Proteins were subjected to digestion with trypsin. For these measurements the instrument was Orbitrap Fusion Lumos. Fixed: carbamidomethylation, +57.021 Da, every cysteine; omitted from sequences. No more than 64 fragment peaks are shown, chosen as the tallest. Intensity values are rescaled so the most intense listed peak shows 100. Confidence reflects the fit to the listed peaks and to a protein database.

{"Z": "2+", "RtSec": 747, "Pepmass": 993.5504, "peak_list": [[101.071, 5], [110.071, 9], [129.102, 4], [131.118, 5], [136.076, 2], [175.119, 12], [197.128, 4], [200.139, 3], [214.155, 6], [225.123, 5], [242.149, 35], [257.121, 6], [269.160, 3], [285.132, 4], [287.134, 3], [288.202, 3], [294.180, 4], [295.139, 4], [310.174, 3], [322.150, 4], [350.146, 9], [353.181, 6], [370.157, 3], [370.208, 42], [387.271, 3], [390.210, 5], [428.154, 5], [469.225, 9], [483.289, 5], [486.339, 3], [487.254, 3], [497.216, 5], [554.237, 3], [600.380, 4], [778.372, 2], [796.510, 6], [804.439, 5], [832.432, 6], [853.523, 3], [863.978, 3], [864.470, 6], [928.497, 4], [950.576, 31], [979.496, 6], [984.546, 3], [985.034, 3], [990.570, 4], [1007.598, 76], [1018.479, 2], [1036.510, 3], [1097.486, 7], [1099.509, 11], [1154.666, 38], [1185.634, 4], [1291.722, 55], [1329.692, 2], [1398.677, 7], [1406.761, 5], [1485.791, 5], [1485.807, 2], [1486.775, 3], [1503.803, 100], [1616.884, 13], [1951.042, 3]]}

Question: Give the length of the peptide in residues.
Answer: It contains 18 residues.

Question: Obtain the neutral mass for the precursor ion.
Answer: 1985.086 Da = 2 × (m/z − 1.00728).

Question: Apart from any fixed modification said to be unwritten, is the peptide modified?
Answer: Modifications to report: none.

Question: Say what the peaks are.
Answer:
175.12,y1
288.20,y2
387.27,y3
486.34,y4
600.38,y5
796.51,y7
853.52,y8
950.58,y9
1007.60,y10
1154.67,y11
1291.72,y12
1406.76,y13
1503.80,y14
1616.88,y15
242.15,b2
370.21,b3
483.29,b4
832.43,b7
979.50,b8
1036.51,b9
990.57,y10-NH3
1485.79,y14-H2O
1486.78,y14-NH3
863.98,y16-H2O^2+
864.47,y16-NH3^2+
928.50,y17-NH3^2+
225.12,b2-NH3
353.18,b3-NH3
214.16,a2
804.44,a7
984.55,prec-H2O^2+
985.03,prec-NH3^2+
197.13,int PV
285.13,int HF
350.15,int PDH
497.22,int PDHF
554.24,int PDHFG
101.07,imm(Q)
110.07,imm(H)

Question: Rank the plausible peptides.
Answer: IQQLPDHFGPGPVNVVLR
Confidence: 0.99

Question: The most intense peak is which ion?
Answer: The m/z 1503.803 peak is y14, meaning the last 14 residues (PDHFGPGPVNVVLR), charge 1+.

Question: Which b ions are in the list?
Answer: b2, b3, b4, b7, b8 and b9.

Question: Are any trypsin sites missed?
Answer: None were missed.

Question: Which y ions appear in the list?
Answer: y1, y2, y3, y4, y5, y7, y8, y9, y10, y11, y12, y13, y14 and y15.